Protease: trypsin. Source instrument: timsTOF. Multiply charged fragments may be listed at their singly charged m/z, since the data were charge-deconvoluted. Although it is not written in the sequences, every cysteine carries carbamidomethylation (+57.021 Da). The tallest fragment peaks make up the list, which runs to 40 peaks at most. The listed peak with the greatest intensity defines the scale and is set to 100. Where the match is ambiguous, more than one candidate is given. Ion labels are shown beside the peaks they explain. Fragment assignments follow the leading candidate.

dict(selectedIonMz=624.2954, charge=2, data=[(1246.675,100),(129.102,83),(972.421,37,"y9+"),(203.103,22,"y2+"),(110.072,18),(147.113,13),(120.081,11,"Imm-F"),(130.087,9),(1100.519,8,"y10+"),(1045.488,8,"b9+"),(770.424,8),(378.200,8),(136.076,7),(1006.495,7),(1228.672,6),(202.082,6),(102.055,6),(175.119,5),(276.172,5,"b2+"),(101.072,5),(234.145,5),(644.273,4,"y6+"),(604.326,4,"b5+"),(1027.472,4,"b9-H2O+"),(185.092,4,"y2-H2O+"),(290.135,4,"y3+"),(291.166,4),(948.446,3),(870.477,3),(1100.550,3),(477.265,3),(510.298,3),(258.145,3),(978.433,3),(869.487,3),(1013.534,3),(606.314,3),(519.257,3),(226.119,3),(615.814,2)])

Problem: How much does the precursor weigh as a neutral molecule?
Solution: Subtract 1.00728 from the m/z and multiply the result by 2: 1246.576 Da.

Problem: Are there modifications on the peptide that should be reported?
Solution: No modifications to list.

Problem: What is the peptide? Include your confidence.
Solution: FKGDRPPCSPS (very high)

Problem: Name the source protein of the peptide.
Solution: Polypyrimidine tract-binding protein 3 (Ptbp3, Q8BHD7), residues 19 to 29.

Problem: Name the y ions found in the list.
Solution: y2, y3, y6, y9 and y10.

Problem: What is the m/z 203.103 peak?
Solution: mz=203.103; ion=y2+; description=the last 2 residues (PS), charge 1+